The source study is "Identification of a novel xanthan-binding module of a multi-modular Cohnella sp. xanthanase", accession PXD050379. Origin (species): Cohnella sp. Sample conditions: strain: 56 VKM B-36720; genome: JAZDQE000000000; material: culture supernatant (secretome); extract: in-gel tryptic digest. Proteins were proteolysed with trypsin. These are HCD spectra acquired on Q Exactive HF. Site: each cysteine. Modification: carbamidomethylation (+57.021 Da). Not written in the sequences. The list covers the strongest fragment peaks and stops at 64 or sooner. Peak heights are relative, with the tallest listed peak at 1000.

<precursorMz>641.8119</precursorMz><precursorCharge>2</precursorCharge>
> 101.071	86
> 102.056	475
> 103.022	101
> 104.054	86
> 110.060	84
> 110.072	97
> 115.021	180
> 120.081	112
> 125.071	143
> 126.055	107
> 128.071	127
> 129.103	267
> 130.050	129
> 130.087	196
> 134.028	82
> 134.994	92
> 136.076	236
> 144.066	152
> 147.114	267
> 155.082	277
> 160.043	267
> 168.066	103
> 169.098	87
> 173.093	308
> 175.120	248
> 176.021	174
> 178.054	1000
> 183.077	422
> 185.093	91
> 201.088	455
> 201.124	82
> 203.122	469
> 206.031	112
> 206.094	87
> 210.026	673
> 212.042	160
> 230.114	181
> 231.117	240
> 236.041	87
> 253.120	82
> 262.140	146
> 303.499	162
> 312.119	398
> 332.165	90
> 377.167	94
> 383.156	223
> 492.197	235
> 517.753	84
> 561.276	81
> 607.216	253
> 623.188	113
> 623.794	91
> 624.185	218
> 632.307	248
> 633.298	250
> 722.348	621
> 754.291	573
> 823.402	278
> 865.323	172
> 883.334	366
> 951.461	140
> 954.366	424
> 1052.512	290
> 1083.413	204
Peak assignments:
175.120	y1
722.348	y6
823.402	y7
951.461	y8
1052.512	y9
231.117	b2
332.165	b3
561.276	b5
517.753	y9-18^2
203.122	a2
633.298	parent-17^2
101.071	immonium Q
102.056	immonium E
104.054	immonium M
136.076	immonium Y
Peptide: MVTQTPTGEYR - 99%
Calculated monoisotopic mass: 1281.6023 Da | Error: +5.4 ppm | Bonds covered: 5 of 10 | Protein: L,D-transpeptidase (KB449_03195, A0ABT6TC85) | Residues: 33-43